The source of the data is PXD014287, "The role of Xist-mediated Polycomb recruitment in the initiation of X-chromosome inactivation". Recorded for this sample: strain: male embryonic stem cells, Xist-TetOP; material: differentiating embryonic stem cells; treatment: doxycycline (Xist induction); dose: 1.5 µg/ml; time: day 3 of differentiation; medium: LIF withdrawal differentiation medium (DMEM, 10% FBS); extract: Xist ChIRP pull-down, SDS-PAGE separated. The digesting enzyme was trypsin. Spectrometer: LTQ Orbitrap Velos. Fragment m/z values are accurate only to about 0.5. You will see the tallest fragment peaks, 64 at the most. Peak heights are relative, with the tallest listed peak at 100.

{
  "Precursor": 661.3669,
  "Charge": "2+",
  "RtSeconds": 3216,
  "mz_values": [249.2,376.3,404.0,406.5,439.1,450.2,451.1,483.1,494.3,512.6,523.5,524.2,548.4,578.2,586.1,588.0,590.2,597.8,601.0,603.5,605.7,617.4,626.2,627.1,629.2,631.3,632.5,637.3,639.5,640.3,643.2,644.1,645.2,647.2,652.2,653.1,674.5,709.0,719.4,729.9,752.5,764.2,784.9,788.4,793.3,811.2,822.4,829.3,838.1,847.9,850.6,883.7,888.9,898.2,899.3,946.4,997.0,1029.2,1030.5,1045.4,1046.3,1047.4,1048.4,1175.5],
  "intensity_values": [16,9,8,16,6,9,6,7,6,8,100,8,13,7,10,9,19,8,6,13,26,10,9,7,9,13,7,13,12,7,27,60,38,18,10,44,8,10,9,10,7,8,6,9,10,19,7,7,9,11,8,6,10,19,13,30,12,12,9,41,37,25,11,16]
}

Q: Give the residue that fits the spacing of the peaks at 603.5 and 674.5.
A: The spacing comes out at 71.0. That corresponds to alanine (A), residue mass 71.0.

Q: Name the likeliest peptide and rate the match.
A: YIFSHAQVTKK
Est. probability: 99%

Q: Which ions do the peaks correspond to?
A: 249.2 a2 | 376.3 y3 | 483.1 a4 | 523.5 y9 2+ | 524.2 b9 2+ | 603.5 y5 | 652.2 prec-H2O 2+ | 653.1 prec-NH3 2+ | 674.5 y6 | 719.4 b6 | 811.2 y7 | 829.3 b7-H2O | 898.2 y8 | 899.3 y8 M+1 | 946.4 b8 | 1030.5 b9-NH3 | 1045.4 y9 | 1175.5 b10

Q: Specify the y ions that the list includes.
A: y3, y5, y6, y7, y8 and y9.

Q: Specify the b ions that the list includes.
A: b6, b8, b9 and b10.

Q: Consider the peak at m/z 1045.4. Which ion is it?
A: The signal at m/z 1045.4 is annotated y9: the last 9 residues (FSHAQVTKK), charge 1+.